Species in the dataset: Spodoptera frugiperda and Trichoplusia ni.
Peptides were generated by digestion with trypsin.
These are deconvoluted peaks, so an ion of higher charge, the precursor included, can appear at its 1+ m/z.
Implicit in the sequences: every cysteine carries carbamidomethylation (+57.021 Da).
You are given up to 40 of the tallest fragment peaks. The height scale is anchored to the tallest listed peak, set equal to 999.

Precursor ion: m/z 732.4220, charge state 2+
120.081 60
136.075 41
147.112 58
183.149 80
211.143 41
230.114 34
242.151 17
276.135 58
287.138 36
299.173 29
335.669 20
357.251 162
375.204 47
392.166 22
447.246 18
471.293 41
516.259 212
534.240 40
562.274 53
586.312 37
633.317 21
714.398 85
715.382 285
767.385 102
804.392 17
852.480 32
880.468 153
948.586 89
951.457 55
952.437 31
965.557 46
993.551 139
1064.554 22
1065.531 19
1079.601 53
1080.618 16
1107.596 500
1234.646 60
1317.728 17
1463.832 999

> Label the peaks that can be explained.
m/z 120.081: imm F
m/z 147.112: y1
m/z 183.149: PL-28 internal
m/z 211.143: PL internal
m/z 335.669: b6(2+)
m/z 357.251: y3
m/z 471.293: y4
m/z 516.259: b4
m/z 767.385: b7
m/z 880.468: b8
m/z 948.586: y9
m/z 965.557: a9
m/z 993.551: b9
m/z 1079.601: a10
m/z 1107.596: b10
m/z 1317.728: b12
m/z 1463.832: prec

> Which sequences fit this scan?
RFPDGPPLLNPIK (confidence 99%)

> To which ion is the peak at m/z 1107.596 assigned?
At m/z 1107.596 the ion is b10, which denotes the first 10 residues (RFPDGPPLLN), charge 1+.

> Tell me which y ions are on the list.
y1, y3, y4 and y9.